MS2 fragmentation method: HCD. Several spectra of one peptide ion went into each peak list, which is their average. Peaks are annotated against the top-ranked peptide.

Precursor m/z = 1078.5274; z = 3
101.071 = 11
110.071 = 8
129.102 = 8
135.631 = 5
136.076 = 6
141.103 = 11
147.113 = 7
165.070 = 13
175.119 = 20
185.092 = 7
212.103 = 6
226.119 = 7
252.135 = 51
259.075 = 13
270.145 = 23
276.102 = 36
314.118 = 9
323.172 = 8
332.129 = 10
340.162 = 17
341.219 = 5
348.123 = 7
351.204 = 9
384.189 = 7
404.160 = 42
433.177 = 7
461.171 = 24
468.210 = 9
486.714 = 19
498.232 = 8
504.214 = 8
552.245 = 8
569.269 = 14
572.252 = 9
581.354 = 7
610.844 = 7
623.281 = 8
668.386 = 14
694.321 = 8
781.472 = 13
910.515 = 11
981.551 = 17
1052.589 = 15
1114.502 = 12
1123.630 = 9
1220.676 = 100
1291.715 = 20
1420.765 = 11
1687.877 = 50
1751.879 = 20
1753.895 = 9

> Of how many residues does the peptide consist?
It has 32 residues.

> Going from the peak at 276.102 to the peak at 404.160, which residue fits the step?
The distance between the peaks is 128.058, which fits the residue mass of glutamine (Q), 128.059.

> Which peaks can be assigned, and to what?
175.119 is y1, 581.354 is y5, 668.386 is y6, 781.472 is y7, 910.515 is y8, 981.551 is y9, 1052.589 is y10, 1123.630 is y11, 1220.676 is y12, 610.844 is y12^2, 1291.715 is y13, 1420.765 is y14, 1751.879 is y17, 276.102 is b2, 404.160 is b3, 572.252 is b5, 1114.502 is b11, 1687.877 is y17-CH4SO, 212.103 is b2-CH4SO, 259.075 is b2-NH3, 340.162 is b3-CH4SO, 185.092 is PS internal, 226.119 is QP internal, 252.135 is PAT-H2O internal, 270.145 is PAT internal, 314.118 is PSM[+15.9949]-H2O internal, 332.129 is PSM[+15.9949] internal, 348.123 is M[+15.9949]EA internal, 384.189 is PAQS internal, 461.171 is PSM[+15.9949]E internal, 498.232 is PAQSN internal, 569.269 is PAQSNA internal, 101.071 is imm(Q), 110.071 is imm(H)

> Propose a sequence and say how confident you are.
M[+15.9949]QQPAQSNAAAPATVPSM[+15.9949]EAPAAAEISGHIVR, 99%

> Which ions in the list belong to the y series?
y1, y5, y6, y7, y8, y9, y10, y11, y12, y13, y14 and y17.

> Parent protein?
Biotin carboxyl carrier protein of acetyl-CoA carboxylase (accB, P0ABD8), residues 53 to 84.

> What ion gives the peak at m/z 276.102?
m/z: 276.102 | Ion: b2 | Description: the first 2 residues (MQ), charge 1+

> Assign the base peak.
At m/z 1220.676: y12, corresponding to the last 12 residues (PAAAEISGHIVR), charge 1+.